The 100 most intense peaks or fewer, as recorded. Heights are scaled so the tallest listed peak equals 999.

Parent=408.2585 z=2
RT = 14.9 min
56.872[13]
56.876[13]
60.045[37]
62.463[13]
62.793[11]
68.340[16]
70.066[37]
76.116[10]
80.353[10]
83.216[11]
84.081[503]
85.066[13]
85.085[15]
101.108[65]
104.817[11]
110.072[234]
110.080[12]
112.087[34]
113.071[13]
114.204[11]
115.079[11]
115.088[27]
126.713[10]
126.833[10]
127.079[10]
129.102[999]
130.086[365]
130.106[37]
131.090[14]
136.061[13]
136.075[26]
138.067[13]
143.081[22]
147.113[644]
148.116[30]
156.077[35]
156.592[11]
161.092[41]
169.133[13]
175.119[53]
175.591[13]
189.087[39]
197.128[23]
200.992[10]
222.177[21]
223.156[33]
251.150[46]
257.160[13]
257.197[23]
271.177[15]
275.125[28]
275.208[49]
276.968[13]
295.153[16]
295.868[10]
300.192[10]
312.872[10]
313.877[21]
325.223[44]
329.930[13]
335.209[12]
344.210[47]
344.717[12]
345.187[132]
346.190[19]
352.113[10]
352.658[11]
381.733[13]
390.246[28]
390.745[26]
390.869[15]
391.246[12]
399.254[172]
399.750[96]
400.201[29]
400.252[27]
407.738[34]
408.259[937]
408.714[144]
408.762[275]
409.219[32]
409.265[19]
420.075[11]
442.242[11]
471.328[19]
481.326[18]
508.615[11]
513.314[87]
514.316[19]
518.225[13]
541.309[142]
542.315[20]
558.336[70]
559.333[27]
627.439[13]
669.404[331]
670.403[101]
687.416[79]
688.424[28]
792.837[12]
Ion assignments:
147.113,y1+
275.208,y2+
471.328,y4+
627.439,y5+
189.087,b2+
345.187,b3+
442.242,b4+
541.309,b5+
669.404,b6+
335.209,b6++
129.102,y1-H2O+
130.086,y1-NH3+
257.197,y2-H2O+
60.045,a1+
161.092,a2+
513.314,a5+
399.254,prec-H2O++
399.750,prec-NH3++
408.259,prec++
169.133,int(PV-CO)
197.128,int(PV)
325.223,int(PVK)
481.326,int(RPVK)
70.066,P immonium
84.081,K-NH3 immonium
101.108,K immonium
112.087,R-NH3 immonium
85.085,K-NH3 immonium isotope
130.106,y1-H2O+ isotope
131.090,y1-NH3+ isotope
148.116,y1+ isotope
346.190,b3+ isotope
400.252,prec-NH3++ isotope
408.762,prec++ isotope
409.265,prec++ 2nd isotope
514.316,a5+ isotope
542.315,b5+ isotope
670.403,b6+ isotope
Ranked matches:
1. STRPVKK [0.90]
Modifications: none | Precursor error: -0.0 ppm | Explained intensity: 78% | Bond coverage: 5 of 6 | Protein match: E3 ubiquitin/ISG15 ligase TRIM25 (TRIM25, Q14258) | Position in protein: 376-382 | Organism: Homo sapiens | Measured neutral mass: 814.502 Da | Residues the ladder does not order: S1-T2

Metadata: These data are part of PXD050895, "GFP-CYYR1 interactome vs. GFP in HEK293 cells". Sample organism: Homo sapiens. Sample conditions: strain: HEK293; material: cell lysate; extract: GFP-Trap affinity pull-down. Proteins were subjected to digestion with trypsin. Instrument: Q Exactive HF-X (fragmentation by HCD).